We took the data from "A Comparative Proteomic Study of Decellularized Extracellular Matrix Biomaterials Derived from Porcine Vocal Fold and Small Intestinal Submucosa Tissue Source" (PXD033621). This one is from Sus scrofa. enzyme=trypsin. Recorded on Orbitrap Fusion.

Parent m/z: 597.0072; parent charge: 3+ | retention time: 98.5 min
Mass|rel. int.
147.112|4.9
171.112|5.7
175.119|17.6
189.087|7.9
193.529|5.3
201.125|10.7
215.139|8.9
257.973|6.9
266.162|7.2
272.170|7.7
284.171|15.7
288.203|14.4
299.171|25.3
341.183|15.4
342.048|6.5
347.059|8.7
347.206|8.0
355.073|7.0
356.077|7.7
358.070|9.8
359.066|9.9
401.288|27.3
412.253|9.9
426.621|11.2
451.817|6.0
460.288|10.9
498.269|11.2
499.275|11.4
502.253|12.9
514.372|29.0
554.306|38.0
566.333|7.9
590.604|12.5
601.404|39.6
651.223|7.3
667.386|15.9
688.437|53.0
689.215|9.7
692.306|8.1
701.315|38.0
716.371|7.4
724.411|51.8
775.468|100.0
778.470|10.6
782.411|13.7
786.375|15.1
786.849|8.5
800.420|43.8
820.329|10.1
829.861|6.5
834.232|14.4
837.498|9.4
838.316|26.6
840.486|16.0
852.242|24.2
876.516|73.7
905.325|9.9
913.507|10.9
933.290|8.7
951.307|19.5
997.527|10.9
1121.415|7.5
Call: LGQLTATDITSSSLLLR, near certain
Chemical formula: C77H137N21O27
Precursor error: +0.3 ppm
Intensity explained: 48%
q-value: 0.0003
Measured neutral mass: 1788.000 Da
Order not shown by the fragments: L1-G2, T5-D8
Ion assignments: 775.468 [y7], 876.516 [y8], 688.437 [y6], 800.420 [b8], 601.404 [y5], 514.372 [y4], 401.288 [y3], 299.171 [b3], 175.119 [y1], 288.203 [y2], 782.411 [b8-18], 997.527 [b10-17], 913.507 [b9], 201.125 [internal SL], 412.253 [b4], 215.139 [internal LT], 189.087 [internal TS], 566.333 [b6-18], 171.112 [b2]